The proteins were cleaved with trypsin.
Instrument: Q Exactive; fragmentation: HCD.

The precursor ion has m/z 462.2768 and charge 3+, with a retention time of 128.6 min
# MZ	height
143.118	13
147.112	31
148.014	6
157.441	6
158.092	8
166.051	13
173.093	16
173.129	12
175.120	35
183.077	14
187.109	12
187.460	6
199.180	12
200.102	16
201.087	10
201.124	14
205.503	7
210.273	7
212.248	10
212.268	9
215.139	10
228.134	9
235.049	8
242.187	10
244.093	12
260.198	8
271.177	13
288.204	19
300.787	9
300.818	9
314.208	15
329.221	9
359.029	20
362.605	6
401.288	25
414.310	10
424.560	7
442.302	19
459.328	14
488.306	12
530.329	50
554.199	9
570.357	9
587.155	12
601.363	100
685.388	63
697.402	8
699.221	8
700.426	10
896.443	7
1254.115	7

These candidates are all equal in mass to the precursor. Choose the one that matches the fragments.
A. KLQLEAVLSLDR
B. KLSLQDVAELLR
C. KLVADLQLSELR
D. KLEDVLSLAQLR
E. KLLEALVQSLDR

Option B, KLSLQDVAELLR. Matched b and y ions stand at 2 for A, 11 for B, 3 for C, 3 for D and 2 for E.

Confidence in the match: very high, 99%
Ions assigned:
y1-NH3 158.092
internal AE-CO 173.093
internal LS-CO 173.129
y1 175.120
internal AE-H2O 183.077
internal AE 201.087
internal LS 201.124
b2 242.187
internal QD 244.093
y2-NH3 271.177
y2 288.204
internal LSL 314.208
b3 329.221
y3 401.288
a4 414.310
b4 442.302
y4 530.329
b5 570.357
y5 601.363
b6 685.388
y6 700.426